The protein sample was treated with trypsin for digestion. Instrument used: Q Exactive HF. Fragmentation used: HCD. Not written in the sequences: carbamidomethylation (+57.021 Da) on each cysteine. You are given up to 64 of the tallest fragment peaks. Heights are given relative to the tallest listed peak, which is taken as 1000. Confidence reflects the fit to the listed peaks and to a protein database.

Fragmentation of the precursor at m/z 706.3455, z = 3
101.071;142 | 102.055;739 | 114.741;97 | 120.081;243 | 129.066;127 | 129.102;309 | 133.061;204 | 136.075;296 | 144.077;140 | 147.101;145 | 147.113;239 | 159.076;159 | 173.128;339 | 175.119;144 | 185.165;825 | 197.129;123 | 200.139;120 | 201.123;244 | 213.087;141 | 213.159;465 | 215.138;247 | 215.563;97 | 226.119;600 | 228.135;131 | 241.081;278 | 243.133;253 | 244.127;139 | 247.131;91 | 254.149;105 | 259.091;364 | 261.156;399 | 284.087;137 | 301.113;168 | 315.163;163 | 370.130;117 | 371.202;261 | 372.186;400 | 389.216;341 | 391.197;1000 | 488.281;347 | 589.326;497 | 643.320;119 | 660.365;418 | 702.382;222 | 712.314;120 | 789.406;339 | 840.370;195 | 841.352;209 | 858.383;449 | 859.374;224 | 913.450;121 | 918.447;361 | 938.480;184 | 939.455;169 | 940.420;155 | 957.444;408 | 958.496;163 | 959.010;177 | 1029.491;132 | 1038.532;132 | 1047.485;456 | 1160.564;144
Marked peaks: 147.113 y1, 261.156 y2, 389.216 y3, 488.281 y4, 589.326 y5, 660.365 y6, 789.406 y7, 918.447 y8, 1047.485 y9, 1160.564 y10, 213.159 b2, 858.383 b8, 957.444 b9, 129.102 y1-18, 244.127 y2-17, 371.202 y3-18, 372.186 y3-17, 1029.491 y9-18, 712.314 b7-17, 840.370 b8-18, 841.352 b8-17, 939.455 b9-18, 940.420 b9-17, 185.165 a2, 173.128 int(VT-28), 200.139 int(VQ-28), 201.123 int(VT), 215.138 int(IE-28), 228.135 int(VQ), 241.081 int(EE-18), 243.133 int(IE), 259.091 int(EE), 301.113 int(NGE), 101.071 imm Q, 102.055 imm E
Best match: LVTDNGEEVIEEEATVQNK [very strong]
Modifications: none | Matched intensity: 66% | Bonds covered: 12 of 18 | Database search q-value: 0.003